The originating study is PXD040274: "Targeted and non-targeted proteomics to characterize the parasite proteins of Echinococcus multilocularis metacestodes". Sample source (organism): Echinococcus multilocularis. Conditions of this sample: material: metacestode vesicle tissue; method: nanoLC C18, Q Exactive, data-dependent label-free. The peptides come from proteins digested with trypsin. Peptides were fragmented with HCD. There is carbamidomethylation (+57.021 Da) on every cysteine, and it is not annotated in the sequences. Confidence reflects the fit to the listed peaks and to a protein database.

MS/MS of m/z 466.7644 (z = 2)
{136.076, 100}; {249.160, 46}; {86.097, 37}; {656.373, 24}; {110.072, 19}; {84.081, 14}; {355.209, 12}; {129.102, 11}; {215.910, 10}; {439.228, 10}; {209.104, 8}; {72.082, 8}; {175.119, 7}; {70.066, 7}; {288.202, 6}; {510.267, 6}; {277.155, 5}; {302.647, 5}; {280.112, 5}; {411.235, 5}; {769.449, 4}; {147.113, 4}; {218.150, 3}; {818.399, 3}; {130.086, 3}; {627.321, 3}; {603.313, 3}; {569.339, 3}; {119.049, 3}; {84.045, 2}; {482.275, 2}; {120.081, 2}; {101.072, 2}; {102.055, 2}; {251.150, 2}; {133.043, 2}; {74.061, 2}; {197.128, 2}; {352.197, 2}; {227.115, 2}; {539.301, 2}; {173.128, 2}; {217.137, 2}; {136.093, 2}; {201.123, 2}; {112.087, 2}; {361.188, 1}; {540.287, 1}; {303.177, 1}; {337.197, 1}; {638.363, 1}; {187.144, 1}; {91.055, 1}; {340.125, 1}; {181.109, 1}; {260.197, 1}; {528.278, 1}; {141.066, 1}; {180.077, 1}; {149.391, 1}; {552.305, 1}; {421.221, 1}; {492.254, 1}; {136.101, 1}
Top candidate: YLSTLHAK
Estimated confidence: 99%
Lower-ranked matches: none close
Formula: C43H69N11O12
Precursor error: +1.6 ppm
Share of listed intensity explained: 74%
Cleavages seen: 6 of 7
From protein: Hypoxanthine phosphoribosyltransferase (EmuJ_000758800, A0A068YCV1)
Order taken from the database: T4-L5
Annotation: immonium Y 136.08 | a2 249.16 | immonium L/I 86.10 | y6 656.37 | immonium H 110.07 | immonium K-17 84.08 | y3 355.21 | y1-18 129.10 | internal-STLH 439.23 | internal-HA 209.10 | b2 277.16 | y7 769.45 | y1 147.11 | y2 218.15 | y1-17 130.09 | y5 569.34 | internal-LH 251.15 | immonium T 74.06 | internal-TLH 352.20 | y2-17 201.12 | y3-18 337.20 | y6-18 638.36 | internal-HA-28 181.11